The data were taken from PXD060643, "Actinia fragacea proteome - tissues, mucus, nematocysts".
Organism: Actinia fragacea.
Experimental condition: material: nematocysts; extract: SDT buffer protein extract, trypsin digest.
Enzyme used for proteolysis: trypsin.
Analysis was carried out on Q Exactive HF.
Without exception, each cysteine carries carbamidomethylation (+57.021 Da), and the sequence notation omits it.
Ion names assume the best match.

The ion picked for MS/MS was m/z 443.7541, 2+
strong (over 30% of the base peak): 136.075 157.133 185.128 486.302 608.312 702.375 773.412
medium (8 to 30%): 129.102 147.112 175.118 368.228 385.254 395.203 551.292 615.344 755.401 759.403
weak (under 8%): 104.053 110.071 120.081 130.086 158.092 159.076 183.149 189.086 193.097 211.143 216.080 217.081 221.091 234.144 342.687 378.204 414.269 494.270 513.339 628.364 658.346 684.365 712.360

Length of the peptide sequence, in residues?
8 amino acid residues.

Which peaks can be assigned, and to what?
175.118 → y1 +R
385.254 → y3 +PL
486.302 → y4 +T
615.344 → y5 +E
702.375 → y6 +S
773.412 → y7 +A
185.128 → b2 +IA
158.092 → y1-NH3
368.228 → y3-NH3
684.365 → y6-H2O
342.687 → y6-H2O^2
755.401 → y7-H2O
378.204 → y7-H2O^2
157.133 → a2
159.076 → int. AS
183.149 → int. PL-CO
189.086 → int. SE-CO
211.143 → int. PL
217.081 → int. SE

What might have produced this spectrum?
#1 IASETPLR (secure, 99%)

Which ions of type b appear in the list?
b2.

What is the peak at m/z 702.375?
It is y6 at m/z 702.375: the last 6 residues (SETPLR), charge 1+.